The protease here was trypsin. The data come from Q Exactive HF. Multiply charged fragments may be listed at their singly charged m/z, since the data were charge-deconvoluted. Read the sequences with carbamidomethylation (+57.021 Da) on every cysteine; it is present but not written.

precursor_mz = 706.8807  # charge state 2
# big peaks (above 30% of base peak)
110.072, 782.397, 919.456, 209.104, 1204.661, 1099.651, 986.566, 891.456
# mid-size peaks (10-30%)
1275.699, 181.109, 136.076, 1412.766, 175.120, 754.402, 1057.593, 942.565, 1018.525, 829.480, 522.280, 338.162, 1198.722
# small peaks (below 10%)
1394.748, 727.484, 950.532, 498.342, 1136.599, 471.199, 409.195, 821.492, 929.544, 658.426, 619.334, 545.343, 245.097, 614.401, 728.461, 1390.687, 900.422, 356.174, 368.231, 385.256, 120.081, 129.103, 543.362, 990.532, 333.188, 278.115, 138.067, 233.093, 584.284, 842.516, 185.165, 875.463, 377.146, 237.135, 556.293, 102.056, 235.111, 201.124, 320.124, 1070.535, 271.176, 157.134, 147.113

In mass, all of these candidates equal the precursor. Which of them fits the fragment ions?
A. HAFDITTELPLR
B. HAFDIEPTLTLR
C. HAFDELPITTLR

Option A, HAFDITTELPLR. How many b and y ions match? 12 for A, 10 for B and 8 for C.

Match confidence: confident, 99%
Peak annotations: y1 (175.120) | y3 (385.256) | y4 (498.342) | y7 (829.480) | y8 (942.565) | y9 (1057.593) | y10 (1204.661) | y11 (1275.699) | b2 (209.104) | b3 (356.174) | b4 (471.199) | b5 (584.284) | y2-NH3 (271.176) | y3-NH3 (368.231) | b3-H2O (338.162) | a2 (181.109) | a5 (556.293) | precursor (1412.766) | imm. E (102.056) | imm. H (110.072) | imm. F (120.081)